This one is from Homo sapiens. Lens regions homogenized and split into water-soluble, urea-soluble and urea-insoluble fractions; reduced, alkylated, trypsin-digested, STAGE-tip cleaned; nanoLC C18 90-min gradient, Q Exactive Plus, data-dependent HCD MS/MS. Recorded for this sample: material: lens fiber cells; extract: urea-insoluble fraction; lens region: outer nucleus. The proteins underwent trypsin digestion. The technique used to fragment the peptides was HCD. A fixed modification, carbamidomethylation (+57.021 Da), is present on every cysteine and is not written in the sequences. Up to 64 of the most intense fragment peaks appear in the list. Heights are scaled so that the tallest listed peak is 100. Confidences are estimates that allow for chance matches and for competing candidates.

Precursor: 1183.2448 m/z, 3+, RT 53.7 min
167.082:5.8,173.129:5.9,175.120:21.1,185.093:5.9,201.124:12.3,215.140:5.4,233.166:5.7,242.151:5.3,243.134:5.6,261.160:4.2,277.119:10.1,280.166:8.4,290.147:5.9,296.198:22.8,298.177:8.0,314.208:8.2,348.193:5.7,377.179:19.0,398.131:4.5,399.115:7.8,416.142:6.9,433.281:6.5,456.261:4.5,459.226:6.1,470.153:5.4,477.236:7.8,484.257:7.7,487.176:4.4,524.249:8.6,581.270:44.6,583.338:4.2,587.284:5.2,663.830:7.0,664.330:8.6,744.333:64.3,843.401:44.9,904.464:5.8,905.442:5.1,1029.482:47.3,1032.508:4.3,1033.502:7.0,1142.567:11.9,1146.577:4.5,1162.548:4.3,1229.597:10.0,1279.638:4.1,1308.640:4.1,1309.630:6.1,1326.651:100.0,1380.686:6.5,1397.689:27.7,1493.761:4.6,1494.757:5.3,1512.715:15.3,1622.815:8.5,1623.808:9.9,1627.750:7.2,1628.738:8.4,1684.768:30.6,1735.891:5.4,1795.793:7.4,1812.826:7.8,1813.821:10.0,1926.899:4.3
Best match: ISLFEGANFKGN[Deamidated]TIEIQGDDAPSLWVYGFSDR
Estimated confidence: 50%
Runners-up: ISLFEGAN[Deamidated]FKGNTIEIQGDDAPSLWVYGFSDR, probability 40%
The doubt is over which residue is modified.
Protein's organism: Homo sapiens
Labelled peaks under the best match:
1326.651 y11
744.333 y6
1029.482 y8
843.401 y7
581.270 y5
1684.768 y15
1397.689 y12
296.198 b3-H2O
175.120 y1
377.179 y3
1512.715 y13
201.124 b2
1142.567 y9
277.119 int. FE
1813.821 y16 13C
1229.597 y10
1623.808 b15 13C
524.249 y4
664.330 y11++ 13C
1622.815 b15
280.166 int. PSL-H2O
314.208 b3
298.177 int. PSL
1812.826 y16
477.236 int. SLFE
484.257 int. PSLW
1795.793 y16-NH3
1627.750 y14
663.830 y11++
416.142 int. QGDD
1380.686 b13
1309.630 y11-NH3
173.129 a2
290.147 y2
185.093 int. PS
167.082 int. PS-H2O
233.166 int. LF-CO
348.193 int. SLF
243.134 int. IE
1735.891 b16
215.140 int. TI
242.151 int. IQ
1494.757 b14 13C
1493.761 b14
261.160 int. LF
1279.638 b12
1308.640 y11-H2O